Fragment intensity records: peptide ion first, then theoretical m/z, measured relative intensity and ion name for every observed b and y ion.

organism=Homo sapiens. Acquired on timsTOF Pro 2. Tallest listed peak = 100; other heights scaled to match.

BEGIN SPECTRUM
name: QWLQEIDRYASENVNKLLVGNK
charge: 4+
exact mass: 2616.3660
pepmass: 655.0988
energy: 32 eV
Mass | INTENSITY [%] | Ion
---: | ---: | ---:
315.145 | 42.6 | b2
318.177 | 36.6 | y3
386.258 | 61.2 | y7^2
417.246 | 45.9 | y4
428.229 | 37.7 | b3
492.814 | 35.0 | y9^2
530.330 | 26.8 | y5
549.835 | 54.6 | y10^2
616.807 | 66.7 | b9^2
643.414 | 45.4 | y6
652.325 | 44.3 | b10^2
657.872 | 100.0 | y12^2
685.330 | 47.0 | b5
693.391 | 14.8 | y13^2
695.841 | 17.5 | b11^2
771.509 | 24.0 | y7
817.384 | 42.1 | b13^2
885.552 | 44.3 | y8
984.620 | 21.9 | y9
1031.550 | 41.5 | y18^2
1095.579 | 22.4 | y19^2
END SPECTRUM

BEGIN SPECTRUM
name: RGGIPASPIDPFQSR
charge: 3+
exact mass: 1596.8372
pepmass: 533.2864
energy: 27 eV
Mass | INTENSITY [%] | Ion
---: | ---: | ---:
271.151 | 24.0 | b3
317.669 | 38.0 | y5^2
368.709 | 30.0 | b8^2
375.182 | 37.7 | y6^2
384.235 | 30.0 | b4
390.210 | 13.0 | y3
480.251 | 70.0 | y8^2
481.288 | 22.7 | b5
482.764 | 54.0 | b10^2
523.767 | 30.7 | y9^2
537.278 | 28.3 | y4
552.325 | 34.3 | b6
604.825 | 16.7 | b12^2
634.331 | 45.3 | y5
639.357 | 53.7 | b7
749.358 | 100.0 | y6
849.494 | 11.0 | b9
862.442 | 26.0 | y7
959.495 | 20.0 | y8
964.521 | 7.3 | b10
1117.564 | 23.3 | y10
END SPECTRUM

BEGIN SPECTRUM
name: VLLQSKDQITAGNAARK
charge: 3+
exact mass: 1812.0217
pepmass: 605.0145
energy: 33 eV
Mass | INTENSITY [%] | Ion
---: | ---: | ---:
344.198 | 88.5 | y7^2
374.251 | 51.0 | y3
445.288 | 51.0 | y4
456.761 | 85.6 | b8^2
515.294 | 71.1 | y10^2
559.331 | 67.3 | y5
599.346 | 20.2 | b11^2
616.353 | 83.6 | y6
680.371 | 76.0 | y13^2
687.390 | 100.0 | y7
744.400 | 96.1 | y14^2
784.456 | 65.4 | b7
788.437 | 96.1 | y8
800.942 | 95.2 | y15^2
857.484 | 72.1 | y16^2
901.521 | 8.7 | y9
912.515 | 52.9 | b8
1025.599 | 64.4 | b9
1029.580 | 40.4 | y10
1144.607 | 35.6 | y11
1197.684 | 35.6 | b11
1359.734 | 28.9 | y13
END SPECTRUM

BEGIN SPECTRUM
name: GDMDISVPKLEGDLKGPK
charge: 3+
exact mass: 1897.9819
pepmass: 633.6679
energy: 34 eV
Mass | INTENSITY [%] | Ion
---: | ---: | ---:
301.187 | 35.6 | y3
419.123 | 31.1 | b4
532.207 | 28.8 | b5
542.366 | 20.5 | y5
542.822 | 31.8 | y10^2
591.348 | 100.0 | y11^2
619.239 | 25.8 | b6
640.882 | 43.2 | y12^2
657.393 | 16.3 | y6
684.398 | 60.6 | y13^2
714.414 | 17.0 | y7
718.308 | 15.5 | b7
740.940 | 30.7 | y14^2
798.454 | 53.4 | y15^2
799.908 | 35.6 | b15^2
843.457 | 6.8 | y8
863.974 | 66.3 | y16^2
956.541 | 15.1 | y9
1084.636 | 16.3 | y10
1181.689 | 20.5 | y11
END SPECTRUM

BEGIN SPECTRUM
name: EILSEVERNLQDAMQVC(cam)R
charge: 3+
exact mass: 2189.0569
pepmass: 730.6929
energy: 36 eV
Mass | INTENSITY [%] | Ion
---: | ---: | ---:
356.218 | 68.0 | b3
434.218 | 26.2 | y3
443.250 | 17.2 | b4
535.777 | 63.1 | b9^2
562.277 | 94.2 | y4
572.293 | 58.2 | b5
656.349 | 79.5 | b11^2
671.361 | 86.1 | b6
693.317 | 45.1 | y5
760.359 | 33.6 | y12^2
764.354 | 55.8 | y6
800.404 | 52.4 | b7
809.893 | 67.2 | y13^2
874.414 | 72.1 | y14^2
879.381 | 100.0 | y7
917.930 | 75.4 | y15^2
956.505 | 55.8 | b8
974.472 | 73.8 | y16^2
1007.440 | 54.9 | y8
1070.548 | 40.2 | b9
1120.524 | 33.6 | y9
1183.632 | 30.3 | b10
END SPECTRUM

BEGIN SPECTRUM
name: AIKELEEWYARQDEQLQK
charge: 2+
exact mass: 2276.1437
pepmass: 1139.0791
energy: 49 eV
Mass | INTENSITY [%] | Ion
---: | ---: | ---:
388.255 | 85.9 | y3
516.314 | 89.1 | y4
645.357 | 79.7 | y5
760.384 | 100.0 | y6
813.435 | 62.5 | b7
999.515 | 59.4 | b8
1464.723 | 15.6 | y11
END SPECTRUM

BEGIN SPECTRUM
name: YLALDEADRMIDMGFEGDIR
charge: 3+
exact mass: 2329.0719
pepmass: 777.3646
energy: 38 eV
Mass | INTENSITY [%] | Ion
---: | ---: | ---:
277.155 | 57.0 | b2
288.203 | 34.5 | y2
348.192 | 74.5 | b3
460.251 | 32.0 | y4
589.294 | 18.5 | y5
703.835 | 51.5 | b12^2
705.345 | 13.5 | b6
720.342 | 21.0 | y12^2
736.362 | 31.0 | y6
776.383 | 33.5 | b7
777.856 | 100.0 | y13^2
793.384 | 33.0 | y7
797.866 | 41.5 | b14^2
813.374 | 42.0 | y14^2
924.424 | 22.0 | y8
935.409 | 24.5 | y16^2
935.921 | 40.5 | b16^2
991.951 | 50.0 | y17^2
1027.469 | 97.5 | y18^2
1039.451 | 45.0 | y9
1084.012 | 28.5 | y19^2
1152.535 | 22.5 | y10
1283.576 | 26.5 | y11
1291.635 | 20.0 | b11
1406.662 | 22.0 | b12
END SPECTRUM

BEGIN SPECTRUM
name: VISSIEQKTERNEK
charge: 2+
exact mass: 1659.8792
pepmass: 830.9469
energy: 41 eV
Mass | INTENSITY [%] | Ion
---: | ---: | ---:
387.224 | 67.9 | b4
390.198 | 100.0 | y3
546.299 | 89.3 | y4
675.342 | 65.5 | y5
776.390 | 71.4 | y6
904.485 | 60.7 | y7
986.552 | 52.4 | b9
1032.543 | 52.4 | y8
1115.594 | 11.9 | b10
1448.734 | 51.2 | y12
END SPECTRUM

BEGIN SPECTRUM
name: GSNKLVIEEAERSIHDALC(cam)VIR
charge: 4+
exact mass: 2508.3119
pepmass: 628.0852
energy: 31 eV
Mass | INTENSITY [%] | Ion
---: | ---: | ---:
259.104 | 62.3 | b3
387.199 | 56.1 | b4
387.271 | 69.4 | y3
421.243 | 94.9 | b8^2
492.258 | 100.0 | y8^2
500.283 | 54.1 | b5
547.302 | 82.7 | y4
592.316 | 85.7 | y10^2
599.351 | 63.3 | b6
660.386 | 86.7 | y5
663.854 | 66.3 | b12^2
707.370 | 75.5 | b13^2
712.435 | 67.3 | b7
731.423 | 82.7 | y6
734.888 | 76.5 | y12^2
763.912 | 67.3 | b14^2
832.442 | 57.1 | b15^2
846.450 | 20.4 | y7
899.449 | 86.7 | y15^2
955.991 | 66.3 | y16^2
982.016 | 57.1 | b18^2
1005.525 | 73.5 | y17^2
1062.031 | 59.2 | b19^2
END SPECTRUM

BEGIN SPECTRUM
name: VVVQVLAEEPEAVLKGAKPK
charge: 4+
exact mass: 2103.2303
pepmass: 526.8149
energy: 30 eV
Mass | INTENSITY [%] | Ion
---: | ---: | ---:
426.271 | 85.4 | b4
500.319 | 65.2 | y5
525.340 | 85.4 | b5
569.353 | 53.0 | y11^2
633.874 | 100.0 | y12^2
638.424 | 79.9 | b6
698.396 | 58.5 | y13^2
733.914 | 59.8 | y14^2
741.498 | 5.5 | y7
790.456 | 56.1 | y15^2
840.567 | 34.8 | y8
1040.646 | 52.4 | y10
1137.699 | 29.9 | y11
END SPECTRUM

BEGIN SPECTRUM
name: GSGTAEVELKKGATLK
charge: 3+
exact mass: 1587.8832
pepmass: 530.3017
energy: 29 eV
Mass | INTENSITY [%] | Ion
---: | ---: | ---:
260.197 | 32.3 | y2
303.130 | 29.9 | b4
374.167 | 59.3 | b5
489.303 | 35.8 | y5
543.848 | 70.1 | y10^2
608.369 | 57.9 | y11^2
617.398 | 22.1 | y6
643.888 | 100.0 | y12^2
694.411 | 89.7 | y13^2
722.922 | 77.0 | y14^2
745.493 | 53.9 | y7
766.438 | 45.6 | y15^2
844.405 | 30.9 | b9
858.577 | 43.6 | y8
987.620 | 27.0 | y9
END SPECTRUM

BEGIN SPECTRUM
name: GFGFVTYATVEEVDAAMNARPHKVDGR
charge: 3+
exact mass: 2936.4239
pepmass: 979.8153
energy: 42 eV
Mass | INTENSITY [%] | Ion
---: | ---: | ---:
205.097 | 43.7 | b2
232.140 | 24.7 | y2
409.187 | 23.7 | b4
508.255 | 35.7 | b5
609.303 | 51.6 | b6
711.873 | 27.1 | y13^2
772.366 | 15.1 | b7
808.442 | 12.4 | y7
818.920 | 17.9 | y15^2
843.404 | 27.1 | b8
883.442 | 25.1 | y16^2
944.451 | 23.7 | b9
947.963 | 32.6 | y17^2
997.497 | 27.5 | y18^2
1043.520 | 21.7 | b10
1048.021 | 29.2 | y19^2
1083.540 | 34.4 | y20^2
1165.071 | 26.5 | y21^2
1172.562 | 26.8 | b11
1215.595 | 100.0 | y22^2
1265.129 | 24.4 | y23^2
1338.664 | 25.1 | y24^2
1353.653 | 49.8 | b25^2
1367.174 | 31.3 | y25^2
END SPECTRUM

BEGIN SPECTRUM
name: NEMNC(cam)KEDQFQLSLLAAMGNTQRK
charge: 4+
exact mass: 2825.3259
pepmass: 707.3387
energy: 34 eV
Mass | INTENSITY [%] | Ion
---: | ---: | ---:
244.093 | 44.9 | b2
375.133 | 37.0 | b3
431.272 | 64.5 | y3
453.235 | 61.6 | y8^2
488.753 | 66.7 | y9^2
489.176 | 53.6 | b4
545.295 | 100.0 | y10^2
575.219 | 52.2 | b9^2
601.837 | 76.8 | y11^2
645.353 | 77.5 | y12^2
701.895 | 85.5 | y13^2
703.385 | 6.5 | y6
765.925 | 64.5 | y14^2
769.324 | 41.3 | b12^2
777.302 | 19.6 | b6
812.840 | 69.6 | b13^2
834.425 | 49.3 | y7
839.459 | 71.7 | y15^2
905.462 | 55.8 | y8
906.344 | 29.0 | b7
976.499 | 58.0 | y9
1021.371 | 39.8 | b8
1025.523 | 63.8 | y18^2
1089.570 | 64.5 | y19^2
1089.583 | 31.2 | y10
1149.430 | 39.1 | b9
1202.667 | 41.3 | y11
1289.699 | 6.5 | y12
1296.498 | 38.4 | b10
END SPECTRUM